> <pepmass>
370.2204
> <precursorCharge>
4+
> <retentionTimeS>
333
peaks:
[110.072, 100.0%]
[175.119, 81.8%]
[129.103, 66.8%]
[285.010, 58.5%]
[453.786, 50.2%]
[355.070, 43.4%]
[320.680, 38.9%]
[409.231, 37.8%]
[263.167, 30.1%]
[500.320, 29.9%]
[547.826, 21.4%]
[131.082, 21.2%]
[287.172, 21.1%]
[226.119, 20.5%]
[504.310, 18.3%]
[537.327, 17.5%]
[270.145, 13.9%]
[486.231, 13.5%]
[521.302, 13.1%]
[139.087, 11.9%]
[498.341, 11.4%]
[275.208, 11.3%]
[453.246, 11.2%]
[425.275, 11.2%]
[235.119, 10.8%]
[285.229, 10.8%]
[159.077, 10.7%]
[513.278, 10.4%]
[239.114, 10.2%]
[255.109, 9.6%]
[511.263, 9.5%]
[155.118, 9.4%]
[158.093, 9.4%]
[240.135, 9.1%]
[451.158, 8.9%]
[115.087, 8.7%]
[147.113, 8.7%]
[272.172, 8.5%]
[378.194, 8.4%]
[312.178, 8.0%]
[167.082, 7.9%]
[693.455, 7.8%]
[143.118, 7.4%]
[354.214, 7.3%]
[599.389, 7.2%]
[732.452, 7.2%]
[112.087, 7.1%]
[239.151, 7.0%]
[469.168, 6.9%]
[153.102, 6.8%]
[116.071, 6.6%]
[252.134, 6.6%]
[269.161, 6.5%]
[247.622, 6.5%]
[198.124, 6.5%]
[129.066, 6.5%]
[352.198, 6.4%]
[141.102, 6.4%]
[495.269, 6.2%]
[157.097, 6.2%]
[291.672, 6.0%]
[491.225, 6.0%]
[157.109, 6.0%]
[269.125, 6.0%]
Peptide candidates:
  KSAPSTGGVK[Dimethyl]KPHR: 0.80
  KSAPSTGGVKK[Dimethyl]PHR: 0.05
Matched peaks for the first candidate:
110.072 → imm H
112.087 → imm R-NH3
157.109 → y1-H2O
158.093 → y1-NH3
175.119 → y1
198.124 → b2-H2O
269.161 → b3-H2O
270.145 → b3-NH3
287.172 → b3
312.178 → y2
409.231 → y3
425.275 → y7^2
453.246 → b5-H2O
453.786 → y8^2
504.310 → y9^2
537.327 → y4
547.826 → y10^2
693.455 → y5

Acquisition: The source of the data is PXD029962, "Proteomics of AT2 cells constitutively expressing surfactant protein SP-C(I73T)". The sample material stems from Mus musculus. Sample conditions: strain: C57BL/6J; material: isolated lung alveolar type 2 cells; genotype: wild type (WT/CreERT). The sample was digested using trypsin. Spectra were acquired by HCD fragmentation; the instrument was Q Exactive HF.